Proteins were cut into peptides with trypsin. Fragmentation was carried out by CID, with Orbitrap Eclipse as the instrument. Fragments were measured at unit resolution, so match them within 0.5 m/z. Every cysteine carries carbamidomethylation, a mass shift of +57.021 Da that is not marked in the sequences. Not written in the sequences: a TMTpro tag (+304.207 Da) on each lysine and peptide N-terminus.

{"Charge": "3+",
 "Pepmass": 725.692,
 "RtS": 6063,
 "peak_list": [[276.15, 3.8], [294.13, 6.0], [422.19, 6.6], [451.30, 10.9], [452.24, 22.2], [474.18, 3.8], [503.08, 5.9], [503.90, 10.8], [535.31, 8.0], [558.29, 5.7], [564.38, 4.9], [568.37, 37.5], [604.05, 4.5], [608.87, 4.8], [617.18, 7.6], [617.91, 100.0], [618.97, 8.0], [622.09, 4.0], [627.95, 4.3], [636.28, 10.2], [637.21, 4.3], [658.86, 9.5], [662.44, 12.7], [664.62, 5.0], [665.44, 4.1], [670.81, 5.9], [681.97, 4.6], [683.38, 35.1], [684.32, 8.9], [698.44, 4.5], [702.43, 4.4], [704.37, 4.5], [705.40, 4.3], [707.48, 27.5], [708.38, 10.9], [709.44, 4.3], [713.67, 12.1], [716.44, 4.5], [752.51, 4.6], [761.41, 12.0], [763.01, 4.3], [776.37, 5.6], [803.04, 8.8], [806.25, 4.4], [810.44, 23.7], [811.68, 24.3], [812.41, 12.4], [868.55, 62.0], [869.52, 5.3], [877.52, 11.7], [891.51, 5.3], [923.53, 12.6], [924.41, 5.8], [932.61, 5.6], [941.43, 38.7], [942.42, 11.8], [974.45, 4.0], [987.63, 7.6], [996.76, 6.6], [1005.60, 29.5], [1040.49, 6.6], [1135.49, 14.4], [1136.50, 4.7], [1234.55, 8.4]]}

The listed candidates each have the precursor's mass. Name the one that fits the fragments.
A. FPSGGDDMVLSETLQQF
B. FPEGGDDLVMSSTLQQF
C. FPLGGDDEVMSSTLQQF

FPLGGDDEVMSSTLQQF (C). Matched b and y fragment ions: 5 for A, 10 for B and 13 for C.

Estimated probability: 99%
Peak annotations:
y2-18 276.15
y2 294.13
y3 422.19
b1 452.24
b7^2+ 503.90
y4 535.31
b8^2+ 568.37
b9-18^2+ 608.87
b9^2+ 617.91
y5 636.28
y5 isotope 637.21
b3 662.44
b10^2+ 683.38
b12-18^2+ 761.41
b5 776.37
y7 810.44
b14-18^2+ 868.55
b14^2+ 877.52
b6 891.51
y8 or b15^2+ 941.43
b16^2+ 1005.60
y9 1040.49
b8 1135.49
b8 isotope 1136.50
b9 1234.55